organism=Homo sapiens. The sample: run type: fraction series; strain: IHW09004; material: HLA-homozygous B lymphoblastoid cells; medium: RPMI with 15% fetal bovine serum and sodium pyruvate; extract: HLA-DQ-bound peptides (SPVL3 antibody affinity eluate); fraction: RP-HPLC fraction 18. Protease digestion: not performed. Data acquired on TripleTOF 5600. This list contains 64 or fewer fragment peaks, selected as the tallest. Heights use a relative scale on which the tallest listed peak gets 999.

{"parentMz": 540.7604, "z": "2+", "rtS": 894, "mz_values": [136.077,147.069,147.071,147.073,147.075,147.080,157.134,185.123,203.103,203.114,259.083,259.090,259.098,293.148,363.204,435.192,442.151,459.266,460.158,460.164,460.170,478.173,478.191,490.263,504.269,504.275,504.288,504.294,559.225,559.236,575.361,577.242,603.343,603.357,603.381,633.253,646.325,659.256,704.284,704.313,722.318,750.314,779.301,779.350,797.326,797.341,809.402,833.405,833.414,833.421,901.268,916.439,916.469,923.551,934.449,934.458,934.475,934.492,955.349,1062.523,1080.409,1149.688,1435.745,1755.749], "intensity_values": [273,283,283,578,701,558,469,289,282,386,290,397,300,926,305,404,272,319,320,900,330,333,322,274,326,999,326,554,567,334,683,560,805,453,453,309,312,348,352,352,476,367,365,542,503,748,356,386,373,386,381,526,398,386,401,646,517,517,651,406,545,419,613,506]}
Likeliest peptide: IAVGYVDDTQ
Confidence: almost certain, 99%
Mods: none
Chemical formula: C47H73N11O18
Monoisotopic mass: 1079.5135 Da
Precursor error: -6.7 ppm
Observed mass: 1079.506 Da
Order not shown by the fragments: I1-A2, G4-Y5
Labelled peaks: 147.075 (y1); 478.173 (y4); 577.242 (y5); 797.326 (y7); 185.123 (b2); 504.288 (b5); 603.357 (b6); 833.405 (b8); 934.449 (b9); 460.170 (y4-H2O); 559.236 (y5-H2O); 779.301 (y7-H2O); 916.439 (b9-H2O); 157.134 (a2); 136.077 (imm. Y)